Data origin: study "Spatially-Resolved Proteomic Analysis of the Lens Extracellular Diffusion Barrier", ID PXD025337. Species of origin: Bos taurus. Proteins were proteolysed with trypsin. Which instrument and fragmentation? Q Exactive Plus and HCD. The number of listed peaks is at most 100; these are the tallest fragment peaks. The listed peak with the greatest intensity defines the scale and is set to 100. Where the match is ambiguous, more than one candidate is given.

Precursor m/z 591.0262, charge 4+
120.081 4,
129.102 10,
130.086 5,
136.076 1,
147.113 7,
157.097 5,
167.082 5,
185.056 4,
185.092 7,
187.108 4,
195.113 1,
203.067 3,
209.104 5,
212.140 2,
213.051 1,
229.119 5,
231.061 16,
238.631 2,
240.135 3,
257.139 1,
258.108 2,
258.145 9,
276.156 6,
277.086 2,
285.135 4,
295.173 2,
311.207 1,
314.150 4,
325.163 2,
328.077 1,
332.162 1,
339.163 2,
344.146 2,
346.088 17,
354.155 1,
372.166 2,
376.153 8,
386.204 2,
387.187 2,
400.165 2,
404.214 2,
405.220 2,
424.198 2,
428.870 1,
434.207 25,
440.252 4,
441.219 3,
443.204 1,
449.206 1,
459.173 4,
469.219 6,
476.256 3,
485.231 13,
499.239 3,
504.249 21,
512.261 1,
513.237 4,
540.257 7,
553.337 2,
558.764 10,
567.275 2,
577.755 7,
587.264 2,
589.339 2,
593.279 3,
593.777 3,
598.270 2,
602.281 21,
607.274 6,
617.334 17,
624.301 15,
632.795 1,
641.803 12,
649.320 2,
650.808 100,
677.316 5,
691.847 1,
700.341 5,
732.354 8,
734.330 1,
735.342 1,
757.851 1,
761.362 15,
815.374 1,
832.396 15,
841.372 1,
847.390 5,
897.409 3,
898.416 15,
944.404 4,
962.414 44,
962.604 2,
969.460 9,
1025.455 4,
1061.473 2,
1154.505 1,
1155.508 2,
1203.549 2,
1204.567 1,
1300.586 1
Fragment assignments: [(147.11, "y1 +K"), (276.16, "y2 +E"), (404.21, "y3 +Q"), (567.28, "y4 +Y"), (624.30, "y5 +G"), (761.36, "y6 +H"), (832.40, "y7 +A"), (969.46, "y8 +H"), (485.23, "y8++"), (558.76, "y9++ +F"), (1203.55, "y10 +S"), (602.28, "y10++"), (650.81, "y11++ +P"), (434.21, "y11+++"), (700.34, "y12++ +V"), (757.85, "y13++ +D"), (815.37, "y14++ +D"), (504.25, "b4"), (617.33, "b5 +I"), (732.35, "b6 +D"), (847.39, "b7 +D"), (424.20, "b7++"), (962.41, "b8 +D"), (1061.47, "b9 +V"), (129.10, "y1-H2O"), (130.09, "y1-NH3"), (258.15, "y2-H2O"), (386.20, "y3-H2O"), (387.19, "y3-NH3"), (607.27, "y5-NH3"), (593.28, "y10-H2O++"), (641.80, "y11-H2O++"), (212.14, "b2-CH4SO"), (440.25, "b4-CH4SO"), (553.34, "b5-CH4SO"), (898.42, "b8-CH4SO"), (944.40, "b8-H2O"), (476.26, "a4"), (589.34, "a5"), (157.10, "PS-CO internal"), (167.08, "PS-H2O internal"), (185.09, "PS internal"), (203.07, "DD-CO internal"), (209.10, "HA internal"), (229.12, "EV internal"), (231.06, "DD internal"), (257.14, "FH-CO internal"), (258.11, "QE internal"), (277.09, "M[Oxidation]E internal"), (285.14, "FH internal"), (314.15, "PSF-H2O internal"), (332.16, "PSF internal"), (344.15, "IDD internal"), (346.09, "DDD internal"), (354.16, "SFH-H2O internal"), (372.17, "SFH internal"), (376.15, "M[Oxidation]EV internal"), (443.20, "SFHA internal"), (459.17, "IDDD internal"), (469.22, "PSFH internal"), (540.26, "PSFHA internal"), (677.32, "PSFHAH internal"), (120.08, "immonium F"), (136.08, "immonium Y"), (593.78, "y10-H2O++ iso1")]
Proposed peptide: KM[Oxidation]EVIDDDVPSFHAHGYQEK [confident, 99%]
Mods: oxidation on M2
Formula: C103H153N27O35S
Explained intensity: 88%
Organism: Bos taurus
Residues whose order the peaks leave open: K1-V4